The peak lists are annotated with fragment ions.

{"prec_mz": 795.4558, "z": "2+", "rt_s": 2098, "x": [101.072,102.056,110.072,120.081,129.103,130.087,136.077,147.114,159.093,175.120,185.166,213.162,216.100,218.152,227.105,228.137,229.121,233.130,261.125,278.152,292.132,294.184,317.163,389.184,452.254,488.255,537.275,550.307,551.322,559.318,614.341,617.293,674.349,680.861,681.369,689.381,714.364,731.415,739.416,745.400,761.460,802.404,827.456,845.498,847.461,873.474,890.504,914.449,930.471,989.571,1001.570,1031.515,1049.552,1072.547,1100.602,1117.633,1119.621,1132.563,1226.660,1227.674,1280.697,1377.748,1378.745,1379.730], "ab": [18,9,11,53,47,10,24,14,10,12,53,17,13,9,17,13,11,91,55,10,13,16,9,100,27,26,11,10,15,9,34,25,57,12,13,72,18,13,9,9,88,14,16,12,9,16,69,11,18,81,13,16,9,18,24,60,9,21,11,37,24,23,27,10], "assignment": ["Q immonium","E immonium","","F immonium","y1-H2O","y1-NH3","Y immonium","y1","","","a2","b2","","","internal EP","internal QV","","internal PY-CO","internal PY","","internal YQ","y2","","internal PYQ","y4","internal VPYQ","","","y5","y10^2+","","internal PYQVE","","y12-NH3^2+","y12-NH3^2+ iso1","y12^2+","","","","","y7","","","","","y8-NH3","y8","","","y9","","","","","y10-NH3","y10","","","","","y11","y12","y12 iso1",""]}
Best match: LVPYQVEPIVSAFK
Est. probability: 99%
Modifications: none
Explained intensity: 71%
Backbone bonds with an ion: 10 of 13
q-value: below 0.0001
Source protein: Nitrate reductase (DEACI_2562, A0A8S0WZB7)
Position in protein: 866-879
Residues whose order the peaks leave open: L1-V2, P8-I9, S11-A12
Probably mixed in: IDEEKVLKWLTTGAQPSDTVR [z=3] - y1 175.120, b2 229.121, y6 674.349, b7 827.456, y9 930.471, y10 1031.515, y11 1132.563

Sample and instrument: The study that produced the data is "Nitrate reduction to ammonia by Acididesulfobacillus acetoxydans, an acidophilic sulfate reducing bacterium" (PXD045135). Sample species: Acididesulfobacillus acetoxydans. Recorded for this sample: strain: DSM 29876; material: cells; medium: anoxic basal medium with glycerol and yeast extract; time: mid-exponential phase; treatment: nitrate as electron acceptor (20 mM nitrate). Proteins were cut into peptides with trypsin. The mass spectrometer used was Orbitrap Exploris 480, with HCD as the fragmentation method.